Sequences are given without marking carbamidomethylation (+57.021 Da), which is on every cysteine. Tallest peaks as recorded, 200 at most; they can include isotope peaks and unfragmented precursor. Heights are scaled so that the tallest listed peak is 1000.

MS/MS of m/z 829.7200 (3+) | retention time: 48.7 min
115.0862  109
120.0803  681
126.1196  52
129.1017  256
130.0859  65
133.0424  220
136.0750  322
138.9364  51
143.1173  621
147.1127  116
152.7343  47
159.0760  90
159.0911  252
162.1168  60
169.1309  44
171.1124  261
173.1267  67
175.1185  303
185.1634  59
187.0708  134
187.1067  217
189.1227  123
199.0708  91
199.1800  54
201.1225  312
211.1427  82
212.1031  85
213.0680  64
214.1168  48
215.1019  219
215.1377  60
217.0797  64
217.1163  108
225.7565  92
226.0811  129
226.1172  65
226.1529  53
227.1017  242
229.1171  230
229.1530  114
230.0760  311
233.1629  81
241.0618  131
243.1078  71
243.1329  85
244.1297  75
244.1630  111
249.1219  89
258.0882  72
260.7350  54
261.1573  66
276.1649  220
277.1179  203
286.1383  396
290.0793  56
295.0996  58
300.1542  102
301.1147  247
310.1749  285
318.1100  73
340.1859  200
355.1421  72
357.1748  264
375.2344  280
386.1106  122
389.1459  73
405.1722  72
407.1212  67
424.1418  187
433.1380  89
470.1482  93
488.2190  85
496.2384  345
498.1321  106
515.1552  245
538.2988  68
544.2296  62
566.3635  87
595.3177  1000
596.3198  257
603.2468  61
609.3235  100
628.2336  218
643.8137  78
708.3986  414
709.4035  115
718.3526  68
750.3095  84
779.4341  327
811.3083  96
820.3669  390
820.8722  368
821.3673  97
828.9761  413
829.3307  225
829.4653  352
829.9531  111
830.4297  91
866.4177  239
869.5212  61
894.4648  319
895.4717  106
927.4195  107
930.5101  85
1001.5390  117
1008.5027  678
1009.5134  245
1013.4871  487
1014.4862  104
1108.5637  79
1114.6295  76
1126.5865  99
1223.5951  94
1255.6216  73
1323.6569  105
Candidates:
#1 AVDAMDFINDATDVNDALGYVTR selected as M+1 [55%]
#2 AVDAMDFIN[+0.9840]DATDVNDALGYVTR [35%]
Source protein: Collagen alpha-1(VI) chain (COL6A1, P12109) | Location: 903-925 | Protein's organism: Homo sapiens
Peaks accounted for (first sequence):
mz,ion
175.1185,y1
276.1649,y2
375.2344,y3
538.2988,y4
595.3177,y5
708.3986,y6
779.4341,y7
894.4648,y8
1008.5027,y9
1323.6569,y12
171.1124,b2
286.1383,b3
357.1748,b4
488.2190,b5
603.2468,b6
750.3095,b7
496.2384,y9-NH3²⁺
143.1173,a2
159.0760,int DA-CO
173.1267,int VT-CO
187.0708,int DA
187.1067,int VD-CO
199.0708,int TD-H2O
201.1225,int VT
214.1168,int VN
215.1019,int VD
217.0797,int TD
230.0760,int ND
233.1629,int FI-CO
261.1573,int FI
300.1542,int DAL
301.1147,int NDA
318.1100,int DAM
433.1380,int DAMD
120.0803,immonium F
136.0750,immonium Y
596.3198,y5 13C
709.4035,y6 13C
895.4717,y8 13C
1009.5134,y9 13C

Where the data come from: This one is from Homo sapiens. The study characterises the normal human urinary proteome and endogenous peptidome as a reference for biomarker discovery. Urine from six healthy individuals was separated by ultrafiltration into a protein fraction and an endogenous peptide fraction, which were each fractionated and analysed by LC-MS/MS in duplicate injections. Recorded for this sample: material: urine; clinical group: healthy; extract: protein fraction (ultrafiltration retentate, digested); fraction: fraction 3-5; method: LC-MS/MS, Q Exactive. Fragment ions were generated by HCD.